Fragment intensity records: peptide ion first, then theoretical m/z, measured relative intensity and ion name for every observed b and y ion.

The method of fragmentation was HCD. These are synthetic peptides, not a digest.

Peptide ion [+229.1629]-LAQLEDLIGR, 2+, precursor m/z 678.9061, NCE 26
> 175.119=0.13 "y1+"
> 232.140=0.06 "y2+"
> 343.254=0.28 "b1+"
> 345.224=0.03 "y3+"
> 414.291=0.17 "b2+"
> 458.309=0.95 "y4+"
> 542.350=0.11 "b3+"
> 573.336=0.21 "y5+"
> 655.434=0.06 "b4+"
> 702.378=0.07 "y6+"
> 784.477=0.22 "b5+"
> 815.462=0.08 "y7+"
> 899.504=1.00 "b6+"
> 943.521=0.12 "y8+"
> 1012.588=0.19 "b7+"
> 1014.558=0.35 "y9+"
> 1125.672=0.14 "b8+"
> 1182.693=0.10 "b9+"

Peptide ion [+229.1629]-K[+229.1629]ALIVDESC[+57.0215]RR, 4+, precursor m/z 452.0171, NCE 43
> 166.114=0.02 "y2++"
> 175.119=0.75 "y1+"
> 246.129=0.03 "y3++"
> 289.645=0.26 "y4++"
> 294.218=0.36 "b1++"
> 329.736=0.50 "b2++"
> 331.220=0.02 "y2+"
> 354.166=0.41 "y5++"
> 386.278=1.00 "b3++"
> 411.680=0.01 "y6++"
> 442.820=0.33 "b4++"
> 461.214=0.03 "y7++"
> 492.355=0.08 "b5++"
> 517.756=0.03 "y8++"
> 549.868=0.25 "b6++"
> 574.298=0.03 "y9++"
> 578.283=0.02 "y4+"
> 587.428=0.06 "b1+"
> 609.817=0.03 "y10++"
> 771.549=0.03 "b3+"

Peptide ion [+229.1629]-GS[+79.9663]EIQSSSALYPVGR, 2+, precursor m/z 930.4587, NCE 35
> 175.119=0.50 "y1+"
> 232.140=0.19 "y2+"
> 287.192=0.40 "b1+"
> 331.209=0.06 "y3+"
> 428.262=1.00 "y4+"
> 454.190=0.13 "b2+"
> 583.233=0.09 "b3+"
> 591.325=0.33 "y5+"
> 696.317=0.15 "b4+"
> 704.409=0.13 "y6+"
> 775.446=0.15 "y7+"
> 824.375=0.11 "b5+"
> 862.478=0.16 "y8+"
> 949.510=0.13 "y9+"
> 1036.542=0.36 "y10+"
> 1164.601=0.25 "y11+"
> 1269.593=0.05 "b10+"
> 1277.685=0.18 "y12+"
> 1406.727=0.17 "y13+"
> 1432.656=0.05 "b11+"

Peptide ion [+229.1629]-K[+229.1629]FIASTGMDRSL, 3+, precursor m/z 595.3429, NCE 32
> 132.102=0.14 "y1+"
> 219.134=0.15 "y2+"
> 294.218=0.70 "b1++"
> 367.752=0.75 "b2++"
> 375.235=0.66 "y3+"
> 424.294=1.00 "b3++"
> 459.812=0.50 "b4++"
> 503.328=0.26 "b5++"
> 553.852=0.25 "b6++"
> 582.363=0.52 "b7++"
> 587.428=0.21 "b1+"
> 647.883=0.31 "b8++"
> 678.324=0.17 "y6+"
> 705.397=0.81 "b9++"
> 779.372=0.15 "y7+"
> 866.404=0.37 "y8+"
> 937.441=0.54 "y9+"
> 1050.525=0.12 "y10+"
> 1197.593=0.11 "y11+"

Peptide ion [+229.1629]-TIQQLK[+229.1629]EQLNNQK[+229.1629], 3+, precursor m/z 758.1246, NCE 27
> 331.218=0.47 "b1+"
> 376.276=0.57 "y1+"
> 444.302=0.33 "b2+"
> 504.334=0.27 "y2+"
> 572.361=0.20 "b3+"
> 585.884=0.63 "b6++"
> 618.377=0.30 "y3+"
> 650.405=0.77 "b7++"
> 714.435=1.00 "b8++"
> 730.435=0.43 "y8++"
> 732.420=0.67 "y4+"
> 770.977=0.87 "b9++"
> 786.977=0.40 "y9++"
> 813.503=0.13 "b5+"
> 827.998=0.50 "b10++"
> 845.504=0.33 "y5+"
> 851.007=0.27 "y10++"
> 885.020=0.20 "b11++"
> 915.036=0.37 "y11++"
> 949.049=0.13 "b12++"
> 971.578=0.27 "y12++"
> 973.563=0.20 "y6+"
> 1102.605=0.20 "y7+"

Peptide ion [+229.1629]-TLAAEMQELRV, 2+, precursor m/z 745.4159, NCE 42
> 274.187=0.10 "y2+"
> 331.218=0.59 "b1+"
> 387.271=0.56 "y3+"
> 444.302=0.39 "b2+"
> 515.339=0.55 "b3+"
> 586.376=0.43 "b4+"
> 686.876=0.15 "b10++"
> 715.419=1.00 "b5+"
> 775.413=0.25 "y6+"
> 846.459=0.33 "b6+"
> 904.456=0.06 "y7+"
> 974.518=0.18 "b7+"
> 975.493=0.20 "y8+"
> 1046.530=0.23 "y9+"
> 1103.560=0.18 "b8+"
> 1159.614=0.18 "y10+"
> 1216.645=0.08 "b9+"

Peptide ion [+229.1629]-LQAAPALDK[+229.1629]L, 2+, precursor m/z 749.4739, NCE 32
> 343.254=0.53 "b1+"
> 471.313=0.45 "b2+"
> 489.360=1.00 "y2+"
> 542.350=0.47 "b3+"
> 604.387=0.12 "y3+"
> 613.387=0.93 "b4+"
> 683.927=0.29 "b9++"
> 710.440=0.02 "b5+"
> 717.471=0.08 "y4+"
> 781.477=0.07 "b6+"
> 788.508=0.05 "y5+"
> 885.561=0.79 "y6+"
> 894.561=0.06 "b7+"
> 956.598=0.22 "y7+"
> 1009.588=0.38 "b8+"
> 1027.635=0.19 "y8+"
> 1155.693=0.19 "y9+"

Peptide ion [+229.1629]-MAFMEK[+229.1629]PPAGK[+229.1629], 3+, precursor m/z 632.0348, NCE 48
> 301.197=0.11 "y4++"
> 349.724=0.06 "y5++"
> 361.211=0.98 "b1+"
> 376.276=0.24 "y1+"
> 432.248=0.97 "b2+"
> 433.297=0.52 "y2+"
> 504.334=0.34 "y3+"
> 528.352=0.03 "y6++"
> 579.316=0.78 "b3+"
> 598.832=0.09 "b6++"
> 601.387=0.89 "y4+"
> 647.359=0.03 "b7++"
> 658.394=0.02 "y8++"
> 698.440=1.00 "y5+"
> 710.357=0.29 "b4+"
> 839.399=0.28 "b5+"
> 1461.800=0.01 "b9+"

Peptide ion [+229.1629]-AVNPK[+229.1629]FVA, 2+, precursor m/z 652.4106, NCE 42
> 301.207=1.00 "b1+"
> 400.276=0.61 "b2+"
> 484.818=0.39 "b5++"
> 514.319=0.81 "b3+"
> 558.352=0.24 "b6++"
> 607.887=0.08 "b7++"
> 611.371=0.06 "b4+"
> 693.450=0.07 "y4+"
> 790.502=0.46 "y5+"
> 904.545=0.10 "y6+"
> 1003.614=0.06 "y7+"

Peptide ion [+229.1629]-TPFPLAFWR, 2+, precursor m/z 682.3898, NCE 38
> 175.119=0.37 "y1+"
> 331.218=0.89 "b1+"
> 361.198=0.06 "y2+"
> 395.224=0.06 "y6++"
> 428.271=0.01 "b2+"
> 468.758=0.01 "y7++"
> 508.267=0.04 "y3+"
> 575.339=0.27 "b3+"
> 579.304=0.06 "y4+"
> 672.392=0.01 "b4+"
> 692.388=0.03 "y5+"
> 785.476=0.12 "b5+"
> 789.441=0.27 "y6+"
> 856.513=0.20 "b6+"
> 936.509=0.07 "y7+"
> 1003.581=0.13 "b7+"
> 1033.562=1.00 "y8+"
> 1189.661=0.04 "b8+"

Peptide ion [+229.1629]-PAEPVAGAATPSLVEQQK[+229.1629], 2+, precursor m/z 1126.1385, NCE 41
> 376.276=0.37 "y1+"
> 398.260=0.76 "b2+"
> 504.334=0.28 "y2+"
> 527.303=1.00 "b3+"
> 624.355=0.26 "b4+"
> 632.393=0.25 "y3+"
> 723.424=0.24 "b5+"
> 761.435=0.28 "y4+"
> 794.461=0.14 "b6+"
> 851.482=0.23 "b7+"
> 860.504=0.12 "y5+"
> 922.520=0.15 "b8+"
> 993.557=0.10 "b9+"
> 1094.604=0.10 "b10+"
> 1157.673=0.25 "y8+"

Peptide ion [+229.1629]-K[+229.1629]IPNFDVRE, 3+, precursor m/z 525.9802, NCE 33
> 294.218=0.06 "b1++"
> 350.760=0.14 "b2++"
> 403.230=0.56 "y3+"
> 438.714=0.02 "y7++"
> 456.308=0.04 "b4++"
> 529.842=0.02 "b5++"
> 587.355=1.00 "b6++"
> 636.889=0.04 "b7++"
> 665.325=0.01 "y5+"
> 700.512=0.02 "b2+"
> 876.421=0.07 "y7+"

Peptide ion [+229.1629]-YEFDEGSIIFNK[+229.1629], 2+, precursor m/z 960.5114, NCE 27
> 376.276=0.36 "y1+"
> 393.234=0.37 "b1+"
> 490.319=0.40 "y2+"
> 522.276=0.54 "b2+"
> 637.387=0.68 "y3+"
> 669.345=0.20 "b3+"
> 750.471=0.44 "y4+"
> 784.371=1.00 "b4+"
> 863.555=0.13 "y5+"
> 913.414=0.42 "b5+"
> 950.587=0.13 "y6+"
> 970.436=0.11 "b6+"
> 1007.609=0.40 "y7+"
> 1057.468=0.14 "b7+"
> 1136.651=0.58 "y8+"
> 1170.552=0.24 "b8+"
> 1251.678=0.14 "y9+"
> 1283.636=0.30 "b9+"
> 1398.747=0.17 "y10+"
> 1527.789=0.13 "y11+"
> 1544.747=0.09 "b11+"